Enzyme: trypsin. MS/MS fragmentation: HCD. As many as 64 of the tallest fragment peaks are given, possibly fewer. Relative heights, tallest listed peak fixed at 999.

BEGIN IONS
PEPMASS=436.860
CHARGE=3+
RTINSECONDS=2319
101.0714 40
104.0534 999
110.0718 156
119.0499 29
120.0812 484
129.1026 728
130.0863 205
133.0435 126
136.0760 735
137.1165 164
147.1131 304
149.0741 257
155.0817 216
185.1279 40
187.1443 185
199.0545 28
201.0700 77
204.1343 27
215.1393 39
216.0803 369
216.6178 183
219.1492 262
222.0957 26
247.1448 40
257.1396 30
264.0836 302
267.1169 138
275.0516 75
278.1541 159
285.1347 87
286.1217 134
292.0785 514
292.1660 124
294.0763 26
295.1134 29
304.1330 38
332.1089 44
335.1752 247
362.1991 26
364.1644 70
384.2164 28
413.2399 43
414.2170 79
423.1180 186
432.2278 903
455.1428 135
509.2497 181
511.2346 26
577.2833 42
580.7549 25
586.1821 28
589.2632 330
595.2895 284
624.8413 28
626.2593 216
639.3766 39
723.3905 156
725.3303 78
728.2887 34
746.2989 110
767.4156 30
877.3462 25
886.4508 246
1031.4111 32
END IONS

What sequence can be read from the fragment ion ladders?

The precursor has m/z 436.860 and charge 3+, which gives a neutral mass of 1307.558 Da.

y fragments, read from the C-terminus, starting with one water and one proton (19.018):
y1 147.1131: +128.0953 = K
y2 278.1541: +131.0410 = M
y3 335.1752: +57.0211 = G
y4 432.2278: +97.0526 = P
y5 595.2895: +163.0617 = Y
y6 723.3905: +128.1010 = K
y7 886.4508: +163.0603 = Y
Interval from the last y ion to the full peptide (MH+): 422.11 = an unread stretch

The b-ion series, read from the N-terminus, with a start of 1.007 (one proton):
b2 292.0785: +291.0712 = possibly C(+57.02) + M
b3 423.1180: +131.0395 = M
b4 586.1821: +163.0641 = Y
b6 877.3462: +291.1641 = possibly K + Y
b8 1031.4111: +154.0649 = possibly G + P
Between the last b ion and the whole peptide (MH+ - H2O): 259.14 = possibly K + M

Together the steps give [gap 291.0712]MYKYPGMK, with each open stretch written as its mass.

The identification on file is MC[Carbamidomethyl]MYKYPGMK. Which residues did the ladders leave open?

MC[Carbamidomethyl] accounts for the 291.0712 gap (calc. 291.071).
The peptide's calculated mass is 1307.553 Da.

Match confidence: high
Annotation:
imm(M)	104.0534
y1-18	129.1026
y1-17	130.0863
imm(C(cam))	133.0435
imm(Y)	136.0760
y1	147.1131
int. PG	155.0817
y4(2+)	216.6178
a2	264.0836
int. MY-28	267.1169
y2	278.1541
int. PGM	286.1217
b2	292.0785
int. YK	292.1660
int. MY	295.1134
y3	335.1752
y6(2+)	362.1991
y4-18	414.2170
b3	423.1180
y4	432.2278
int. C[Carbamidomethyl]MY	455.1428
y8(2+)	509.2497
y9-17(2+)	580.7549
b4	586.1821
y9(2+)	589.2632
y5	595.2895
y6	723.3905
b6	877.3462
y7	886.4508
b8	1031.4111